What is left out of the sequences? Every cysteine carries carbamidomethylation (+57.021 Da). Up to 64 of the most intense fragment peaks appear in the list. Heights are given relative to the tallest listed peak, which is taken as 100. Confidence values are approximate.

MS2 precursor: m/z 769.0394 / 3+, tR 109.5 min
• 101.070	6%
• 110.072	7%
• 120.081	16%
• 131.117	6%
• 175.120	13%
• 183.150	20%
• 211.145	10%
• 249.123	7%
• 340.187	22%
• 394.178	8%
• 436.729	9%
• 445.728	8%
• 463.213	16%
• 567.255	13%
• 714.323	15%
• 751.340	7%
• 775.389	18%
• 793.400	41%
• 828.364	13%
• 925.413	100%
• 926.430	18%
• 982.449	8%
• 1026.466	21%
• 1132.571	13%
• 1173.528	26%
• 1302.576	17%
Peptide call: QQHINTAPIEFTPNFGYGDR
Reliability: 0.99
Could also be: none
Mods: none
Error: +1.7 ppm
Matched intensity: 91%
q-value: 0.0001
Organism: Saccharomyces cerevisiae
Assigned peaks: 925.413 [y_8] | 793.400 [b_7] | 1173.528 [y_10] | 340.187 [int(PIE)] | 1026.466 [y_9] | 183.150 [int(PI-CO)] | 775.389 [b_7-H2O] | 1302.576 [y_11] | 463.213 [y_8++] | 120.081 [immonium F] | 714.323 [y_6] | 1132.571 [b_10] | 567.255 [y_5] | 828.364 [y_7] | 175.120 [y_1] | 211.145 [int(PI)] | 436.729 [b_8-H2O++] | 445.728 [b_8++] | 394.178 [b_3] | 249.123 [int(FT)] | 110.072 [immonium H] | 101.070 [a_1]

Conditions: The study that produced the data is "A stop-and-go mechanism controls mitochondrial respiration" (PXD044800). The origin of the sample is Saccharomyces cerevisiae. Recorded for this sample: material: mitochondria. The digest was prepared with trypsin. What were the spectra measured on? Orbitrap Exploris 480.